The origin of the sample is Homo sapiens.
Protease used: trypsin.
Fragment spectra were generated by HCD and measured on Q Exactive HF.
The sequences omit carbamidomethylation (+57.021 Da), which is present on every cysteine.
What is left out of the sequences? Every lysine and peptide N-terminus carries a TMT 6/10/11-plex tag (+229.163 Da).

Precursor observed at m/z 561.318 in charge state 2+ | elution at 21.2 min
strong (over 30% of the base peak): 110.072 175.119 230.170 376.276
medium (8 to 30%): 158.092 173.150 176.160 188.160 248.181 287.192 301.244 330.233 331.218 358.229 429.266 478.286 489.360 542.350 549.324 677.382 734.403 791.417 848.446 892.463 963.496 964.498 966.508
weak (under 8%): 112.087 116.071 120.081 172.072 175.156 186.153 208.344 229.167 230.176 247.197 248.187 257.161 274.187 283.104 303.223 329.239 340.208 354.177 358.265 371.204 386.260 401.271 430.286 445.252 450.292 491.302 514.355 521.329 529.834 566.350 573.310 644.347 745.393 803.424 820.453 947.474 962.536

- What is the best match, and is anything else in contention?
  TFAQGNVR
Match confidence: firm, 99%
Close rivals: none

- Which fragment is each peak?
  112.087 [immonium R-NH3], 120.081 [immonium F], 158.092 [y1-NH3], 175.119 [y1], 230.170 [cleaved tag], 257.161 [y2-NH3], 274.187 [y2], 303.223 [a1], 331.218 [b1], 371.204 [y3-NH3], 445.252 [y4], 450.292 [a2], 478.286 [b2], 521.329 [a3], 549.324 [b3], 573.310 [y5], 644.347 [y6], 677.382 [b4], 734.403 [b5], 791.417 [y7], 820.453 [a6], 848.446 [b6]

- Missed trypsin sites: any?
  No.

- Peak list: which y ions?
  y1, y2, y4, y5, y6 and y7.

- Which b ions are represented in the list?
  b1, b2, b3, b4, b5 and b6.